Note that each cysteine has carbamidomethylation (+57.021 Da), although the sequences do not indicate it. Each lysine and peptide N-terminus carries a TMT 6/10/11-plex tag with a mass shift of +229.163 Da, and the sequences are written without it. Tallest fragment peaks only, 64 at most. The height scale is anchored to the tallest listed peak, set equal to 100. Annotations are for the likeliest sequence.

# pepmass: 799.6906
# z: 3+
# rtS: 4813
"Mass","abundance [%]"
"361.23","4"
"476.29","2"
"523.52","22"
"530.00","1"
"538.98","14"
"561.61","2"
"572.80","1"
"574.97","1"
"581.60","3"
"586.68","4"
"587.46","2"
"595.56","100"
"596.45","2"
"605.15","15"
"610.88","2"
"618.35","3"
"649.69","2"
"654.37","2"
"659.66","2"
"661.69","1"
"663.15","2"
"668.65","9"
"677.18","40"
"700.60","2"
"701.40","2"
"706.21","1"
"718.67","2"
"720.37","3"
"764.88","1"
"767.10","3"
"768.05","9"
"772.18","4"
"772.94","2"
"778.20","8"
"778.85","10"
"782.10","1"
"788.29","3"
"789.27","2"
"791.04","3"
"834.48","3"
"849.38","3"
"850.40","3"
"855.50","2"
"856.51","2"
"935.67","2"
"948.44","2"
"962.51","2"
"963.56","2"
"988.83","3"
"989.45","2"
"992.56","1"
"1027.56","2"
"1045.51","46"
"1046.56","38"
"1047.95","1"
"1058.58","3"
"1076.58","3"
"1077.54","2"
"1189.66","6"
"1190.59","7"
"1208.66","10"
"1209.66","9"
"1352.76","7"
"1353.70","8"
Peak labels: 720.37 [y6], 849.38 [y7 +E], 1045.51 [y9 +PV], 523.52 [y9(2+)], 1208.66 [y10 +Y], 618.35 [b3 +MPC], 834.48 [b5 +SE], 962.51 [b6 +Q], 1076.58 [b7 +N], 538.98 [b7(2+)], 1189.66 [b8 +L], 595.56 [b8(2+)], 1352.76 [b9 +Y], 677.18 [b9(2+)], 1190.59 [y10-18], 1058.58 [b7-18], 605.15 [y10(2+) or y5], 1046.56 [y9+i], 1077.54 [b7+i], 1209.66 [y10+i]
Possible identities:
1. MPCSEQNLYPVEDEN[+0.9840]GER [fairly high, 90%]
Mods: deamidation on N15; Formula: C96[13C]4H154N25[15N]O38S2; Error: +1.5 ppm; Bonds covered: 8 of 17; Protein match: Poly(ADP-ribose) glycohydrolase (PARG, Q86W56); Taxon: Homo sapiens

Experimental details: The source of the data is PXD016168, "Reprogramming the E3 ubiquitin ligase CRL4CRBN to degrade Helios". Taxon: Homo sapiens. Sample conditions: run type: fraction series; strain: Jurkat; material: cells; health: T-cell acute lymphoblastic leukemia cell line; time: 4 hours; tmt channels: vehicle (DMSO) x3, ALV1 1 µM, ALV2 1 µM; fraction: 18. The peptides come from proteins digested with trypsin. Spectra were recorded on Orbitrap Fusion Lumos using CID fragmentation. The fragment scans are low resolution (about ±0.5 m/z).